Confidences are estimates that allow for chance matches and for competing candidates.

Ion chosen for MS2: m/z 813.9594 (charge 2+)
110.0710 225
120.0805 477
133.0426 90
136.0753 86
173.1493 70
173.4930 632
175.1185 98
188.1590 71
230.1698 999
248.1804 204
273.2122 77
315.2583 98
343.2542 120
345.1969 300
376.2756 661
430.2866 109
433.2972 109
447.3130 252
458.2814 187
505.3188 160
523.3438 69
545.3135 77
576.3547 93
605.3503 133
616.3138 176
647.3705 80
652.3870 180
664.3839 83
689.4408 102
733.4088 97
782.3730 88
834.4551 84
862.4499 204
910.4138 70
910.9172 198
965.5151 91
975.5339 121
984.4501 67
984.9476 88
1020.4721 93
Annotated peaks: Imm-F = 120.0805, intact tag = 230.1698, b1 = 345.1969, y1 = 376.2756, a2 = 430.2866, b2 = 458.2814, y2 = 505.3188, b3 = 605.3503, y3 = 652.3870, b4 = 733.4088, a5 = 834.4551, b5 = 862.4499, b6 = 975.5339
Best candidate: [TMT6plex]-DIFQEIFEK[TMT6plex] [confident, 99%]
Mods: a TMT 6/10/11-plex tag on the N-terminus and a TMT 6/10/11-plex tag on K9
Monoisotopic mass: 1625.9071 Da
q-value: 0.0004
Measured neutral mass: 1625.904 Da

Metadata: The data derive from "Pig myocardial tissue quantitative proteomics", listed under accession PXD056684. Sample species: Sus scrofa domesticus. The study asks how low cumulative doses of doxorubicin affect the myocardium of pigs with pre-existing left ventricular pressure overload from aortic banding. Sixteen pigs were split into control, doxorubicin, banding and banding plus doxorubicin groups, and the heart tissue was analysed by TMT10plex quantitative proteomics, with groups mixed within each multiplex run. The sample: strain: Large White; material: myocardial tissue. Proteolysis was carried out with trypsin. MS instrument: Orbitrap Fusion | fragmentation: HCD.